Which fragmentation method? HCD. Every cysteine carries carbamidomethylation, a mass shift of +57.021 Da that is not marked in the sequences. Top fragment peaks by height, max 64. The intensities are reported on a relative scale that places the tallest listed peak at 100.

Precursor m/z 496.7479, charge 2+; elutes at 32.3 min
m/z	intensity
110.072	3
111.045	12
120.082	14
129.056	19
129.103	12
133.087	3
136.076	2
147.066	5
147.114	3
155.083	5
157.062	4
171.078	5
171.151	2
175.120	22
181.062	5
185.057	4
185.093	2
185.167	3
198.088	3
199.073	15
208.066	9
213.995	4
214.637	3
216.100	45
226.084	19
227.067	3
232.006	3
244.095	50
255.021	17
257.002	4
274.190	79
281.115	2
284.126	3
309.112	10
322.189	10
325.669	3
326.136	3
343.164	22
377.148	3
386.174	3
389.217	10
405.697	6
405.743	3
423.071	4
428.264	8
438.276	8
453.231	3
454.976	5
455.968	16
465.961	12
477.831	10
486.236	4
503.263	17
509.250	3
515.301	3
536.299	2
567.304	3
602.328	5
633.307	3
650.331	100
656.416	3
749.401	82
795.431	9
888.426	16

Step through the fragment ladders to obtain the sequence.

The 2+ precursor ion, m/z 496.7479, has neutral mass 991.481 Da.

Reading the y ions from the C-terminus, with water plus a proton (19.018) as the start:
y1 175.120: +156.102 = R
y2 274.190: +99.070 = V
y3 389.217: +115.027 = D
y4 503.263: +114.046 = N
y5 650.331: +147.068 = F
y6 749.401: +99.070 = V
Last y -> MH+ (whole peptide): 243.09 = a gap that could be D + Q, or E + N, or G + W

b ions in order from the N-terminus, measured from a proton (1.007):
b2 244.095: +243.088 = a gap that could be D + Q, or E + N, or G + W
b3 343.164: +99.069 = V

Sequence with mass gaps: {243.088}VFNDVR.

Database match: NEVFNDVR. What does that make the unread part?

Gap 243.088 -> NE (243.086)
Total: 991.472 Da calculated, 991.481 Da from the precursor.

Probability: 99%
Fragment assignments: 175.120 y1 +R; 274.190 y2 +V; 389.217 y3 +D; 503.263 y4 +N; 650.331 y5 +F; 325.669 y5^2+; 749.401 y6 +V; 244.095 b2 +NE; 343.164 b3 +V; 486.236 y4-NH3; 633.307 y5-NH3; 226.084 b2-H2O; 227.067 b2-NH3; 326.136 b3-NH3; 216.100 a2; 377.148 int(FND); 120.082 immonium F